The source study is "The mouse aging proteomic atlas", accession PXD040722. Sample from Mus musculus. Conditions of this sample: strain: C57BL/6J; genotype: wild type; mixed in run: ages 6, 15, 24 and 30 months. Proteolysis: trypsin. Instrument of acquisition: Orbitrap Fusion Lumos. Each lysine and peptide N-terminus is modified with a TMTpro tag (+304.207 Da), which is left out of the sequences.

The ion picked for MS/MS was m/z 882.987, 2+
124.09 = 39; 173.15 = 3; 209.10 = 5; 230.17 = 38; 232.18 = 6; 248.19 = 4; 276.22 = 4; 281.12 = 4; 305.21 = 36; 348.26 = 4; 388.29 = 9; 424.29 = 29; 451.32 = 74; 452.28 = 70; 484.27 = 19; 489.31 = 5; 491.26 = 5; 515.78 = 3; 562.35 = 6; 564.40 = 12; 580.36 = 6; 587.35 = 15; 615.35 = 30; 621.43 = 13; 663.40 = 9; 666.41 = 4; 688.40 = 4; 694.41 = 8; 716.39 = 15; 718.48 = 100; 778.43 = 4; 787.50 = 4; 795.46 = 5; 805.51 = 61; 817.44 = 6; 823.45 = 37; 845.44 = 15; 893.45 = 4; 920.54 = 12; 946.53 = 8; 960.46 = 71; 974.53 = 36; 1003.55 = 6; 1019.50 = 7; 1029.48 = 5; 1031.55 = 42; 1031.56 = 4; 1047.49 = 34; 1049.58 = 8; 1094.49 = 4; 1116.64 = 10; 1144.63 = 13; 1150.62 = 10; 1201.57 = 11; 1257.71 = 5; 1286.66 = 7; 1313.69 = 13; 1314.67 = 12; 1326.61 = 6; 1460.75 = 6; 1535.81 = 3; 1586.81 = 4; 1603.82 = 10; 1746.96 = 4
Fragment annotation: cleaved tag 305.21, a1+ 424.29, y1+ 451.32, b1+ 452.28, y2+ 564.40, a2+ 587.35, b2+ 615.35, y3+ 621.43, a3+ 688.40, b3+ 716.39, y4+ 718.48, y5-H2O+ 787.50, y5+ 805.51, a4+ 817.44, b4+ 845.44, y6+ 920.54, b5+ 960.46, a6+ 1019.50, b6-H2O+ 1029.48, b6+ 1047.49, y7+ 1049.58, y8+ 1150.62, b8+ 1201.57, y9+ 1313.69
Proposed peptides:
#1 FYTEDSPGLK [99%]
PTMs: only the fixed ones
Elemental formula: C69[13C]14H127N13[15N]4O24
Theoretical neutral mass: 1763.9591 Da
Intensity explained: 61%
Bonds covered: 9 of 9
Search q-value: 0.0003
Neutral mass: 1763.959 Da
Residues whose order the peaks leave open: none